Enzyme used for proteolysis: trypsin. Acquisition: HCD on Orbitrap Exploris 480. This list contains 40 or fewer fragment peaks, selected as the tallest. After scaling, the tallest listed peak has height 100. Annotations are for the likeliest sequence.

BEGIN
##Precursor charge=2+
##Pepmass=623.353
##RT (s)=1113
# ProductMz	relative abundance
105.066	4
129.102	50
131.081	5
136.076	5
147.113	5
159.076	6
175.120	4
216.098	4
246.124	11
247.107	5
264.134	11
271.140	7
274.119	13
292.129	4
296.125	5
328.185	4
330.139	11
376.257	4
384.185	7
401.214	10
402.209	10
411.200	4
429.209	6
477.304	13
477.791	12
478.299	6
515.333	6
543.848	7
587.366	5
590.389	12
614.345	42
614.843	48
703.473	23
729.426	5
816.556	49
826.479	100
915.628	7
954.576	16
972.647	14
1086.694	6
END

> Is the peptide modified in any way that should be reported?
No, none to report.

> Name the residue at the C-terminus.
That is arginine (R).

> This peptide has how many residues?
It contains 10 residues.

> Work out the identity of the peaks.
{"y7": 826.479, "precursor-NH3++": 614.843, "precursor-H2O++": 614.345, "y8": 954.576, "b2-H2O": 274.119, "y8++": 477.791, "a2": 264.134, "b3-H2O": 402.209, "y4": 515.333, "immonium Y": 136.076, "y6": 729.426, "b2": 292.129, "internal-DVI": 328.185, "y1": 175.120}

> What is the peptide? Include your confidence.
1) QYKPDVIINR (confidence 0.99)
Further peaks fit a co-eluting peptide: ASNGVILITTKK [z=2] - y1 147.113, b2 159.076, b4 330.139, y3 376.257, b5 429.209, y4 477.304, y5 590.389, y6 703.473, y7 816.556, y8 915.628, y9 972.647, y10 1086.694